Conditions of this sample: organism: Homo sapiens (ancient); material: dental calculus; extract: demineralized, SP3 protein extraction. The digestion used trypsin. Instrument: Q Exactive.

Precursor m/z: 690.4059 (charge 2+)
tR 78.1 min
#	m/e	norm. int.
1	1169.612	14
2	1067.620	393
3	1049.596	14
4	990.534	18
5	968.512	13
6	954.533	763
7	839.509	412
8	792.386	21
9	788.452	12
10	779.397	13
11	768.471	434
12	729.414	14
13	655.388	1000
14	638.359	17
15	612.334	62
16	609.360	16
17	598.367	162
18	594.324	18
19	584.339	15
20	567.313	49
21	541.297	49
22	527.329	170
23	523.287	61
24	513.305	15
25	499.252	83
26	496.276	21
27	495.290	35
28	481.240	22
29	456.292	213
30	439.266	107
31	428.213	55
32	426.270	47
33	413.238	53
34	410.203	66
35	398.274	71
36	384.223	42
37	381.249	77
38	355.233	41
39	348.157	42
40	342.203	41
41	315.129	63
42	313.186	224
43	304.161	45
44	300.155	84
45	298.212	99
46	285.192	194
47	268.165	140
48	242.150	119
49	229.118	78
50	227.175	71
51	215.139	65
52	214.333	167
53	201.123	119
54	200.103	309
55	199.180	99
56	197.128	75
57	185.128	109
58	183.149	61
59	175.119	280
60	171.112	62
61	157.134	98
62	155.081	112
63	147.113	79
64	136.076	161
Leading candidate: GALALDAVKYFVL
Confidence in the match: good, 95%
Other contenders: none
Theoretical neutral mass: 1378.7860 Da
Matched intensity: 37%
Bonds covered: 5 of 12
Observed mass: 1378.797 Da
Specificity: one end was not made by the enzyme
Order not fixed by the main ion series: G1-L3, V8-L13
Assigned peaks: 954.533 y8, 768.471 y6, 1067.620 y9, 313.186 b4, 285.192 a4, 136.076 Y immonium, 242.150 b3, 298.212 internal LAL, 300.155 internal ALD, 398.274 a5, 612.334 b7, 523.287 b6-H2O, 413.238 internal LALD, 541.297 b6, 426.270 b5, 594.324 b7-H2O, 584.339 a7, 513.305 a6, 1049.596 y9-H2O